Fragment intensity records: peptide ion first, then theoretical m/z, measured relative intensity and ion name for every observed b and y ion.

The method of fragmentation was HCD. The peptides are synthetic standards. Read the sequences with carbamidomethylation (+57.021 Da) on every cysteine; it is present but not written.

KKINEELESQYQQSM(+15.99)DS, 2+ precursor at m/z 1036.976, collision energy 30
peak 984.536 100 b8+
peak 855.493 64 b7+
peak 455.144 64 y4+
peak 1199.627 61 b10+
peak 368.112 57 y3+
peak 583.203 57 y5+
peak 809.907 46 b13++
peak 742.409 45 b6+
peak 1362.690 43 b11+
peak 1071.568 37 b9+
peak 711.261 33 y6+
peak 853.423 32 b14++
peak 370.281 30 b3+
peak 745.878 30 b12++
peak 874.325 30 y7+
peak 613.367 29 b5+
peak 1490.749 24 b12+
peak 257.197 20 b2+
peak 926.941 18 b15++
peak 484.324 17 b4+
peak 1089.415 14 y9+
peak 681.849 11 b11++
peak 600.317 9 b10++
peak 1002.383 8 y8+
peak 221.077 7 y2+

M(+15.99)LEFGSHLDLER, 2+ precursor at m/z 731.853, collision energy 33
peak 926.469 100 y8+
peak 1073.537 95 y9+
peak 261.127 85 b2+
peak 1202.580 77 y10+
peak 390.169 75 b3+
peak 175.119 60 y1+
peak 417.246 56 y3+
peak 782.416 42 y6+
peak 645.357 42 y5+
peak 537.272 42 y9++
peak 532.273 37 y4+
peak 601.794 30 y10++
peak 869.448 28 y7+
peak 658.336 19 y11++
peak 463.738 14 y8++
peak 391.711 12 y6++
peak 304.162 11 y2+
peak 1046.461 9 b9+
peak 1288.588 7 b11+
peak 1315.664 7 y11+
peak 818.350 5 b7+
peak 931.434 4 b8+

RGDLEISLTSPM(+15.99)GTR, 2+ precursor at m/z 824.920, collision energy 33
peak 329.157 100 b3+
peak 175.119 42 y1+
peak 571.283 31 b5+
peak 1072.563 31 b10+
peak 771.400 30 b7+
peak 985.531 17 b9+
peak 1320.683 17 y12+
peak 884.484 14 b8+
peak 684.367 13 b6+
peak 333.188 10 y3+
peak 1078.556 9 y10+
peak 965.472 7 y9+
peak 442.241 7 b4+
peak 1492.731 6 y14+
peak 214.130 6 b2+
peak 276.167 5 y2+
peak 664.308 5 y6+
peak 1207.599 4 y11+
peak 577.276 4 y5+
peak 1373.673 3 b13+
peak 765.356 3 y7+

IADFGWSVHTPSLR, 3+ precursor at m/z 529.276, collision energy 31
peak 701.349 100 y12++
peak 710.394 92 y6+
peak 736.868 91 y13++
peak 472.288 73 y4+
peak 643.836 69 y11++
peak 896.495 64 y8+
peak 570.301 64 y10++
peak 573.336 59 y5+
peak 185.128 50 b2+
peak 809.463 29 y7+
peak 300.155 25 b3+
peak 448.751 24 y8++
peak 541.791 24 y9++
peak 355.701 18 y6++
peak 175.119 15 y1+
peak 1139.596 11 y10+
peak 1082.574 8 y9+
peak 405.235 6 y7++
peak 375.235 3 y3+
peak 288.203 2 y2+
peak 706.354 2 b13++
peak 504.245 1 b5+
peak 287.171 1 y5++
peak 1286.664 1 y11+
peak 236.648 1 y4++
peak 447.224 1 b4+

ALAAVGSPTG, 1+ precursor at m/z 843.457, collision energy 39
peak 256.166 100 b3+
peak 274.140 53 y3+
peak 185.128 50 b2+
peak 327.203 30 b4+
peak 177.087 9 y2+
peak 361.172 5 y4+
peak 483.293 1 b6+

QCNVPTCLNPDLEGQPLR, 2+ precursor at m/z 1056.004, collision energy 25
peak 1609.800 100 y14+
peak 1024.542 35 y9+
peak 502.208 34 b4+
peak 805.404 29 y14++
peak 1138.585 17 y10+
peak 403.139 14 b3+
peak 385.256 13 y3+
peak 289.096 10 b2+
peak 570.336 8 y5+
peak 1251.669 6 y11+
peak 812.462 6 y7+
peak 1087.466 6 b9+
peak 1411.700 5 y12+
peak 699.378 5 y6+
peak 854.938 5 y15++
peak 973.423 4 b8+
peak 1822.912 4 y16+
peak 1512.748 3 y13+
peak 1708.869 3 y15+
peak 175.119 3 y1+
peak 1726.752 2 b15+
peak 927.489 1 y8+
peak 513.314 1 y4+
peak 860.339 1 b7+
peak 1541.672 1 b13+
peak 700.308 1 b6+
peak 911.959 1 y16++
peak 599.261 1 b5+
peak 1299.546 1 b11+
peak 991.975 1 y17++
peak 756.877 1 y13++

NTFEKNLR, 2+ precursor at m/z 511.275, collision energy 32
peak 806.452 100 y6+
peak 659.383 82 y5+
peak 454.253 79 y7++
peak 403.730 71 y6++
peak 530.341 61 y4+
peak 216.098 43 b2+
peak 402.246 31 y3+
peak 175.119 16 y1+
peak 288.203 8 y2+
peak 363.166 7 b3+
peak 907.500 7 y7+
peak 330.195 4 y5++
peak 492.209 3 b4+
peak 265.674 3 y4++
peak 734.347 1 b6+
peak 847.431 1 b7+
peak 620.304 1 b5+

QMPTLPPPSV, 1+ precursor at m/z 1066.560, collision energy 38
peak 399.224 100 y4+
peak 496.277 41 y5+
peak 302.171 32 y3+
peak 205.118 6 y2+
peak 260.106 6 b2+
peak 357.159 4 b3+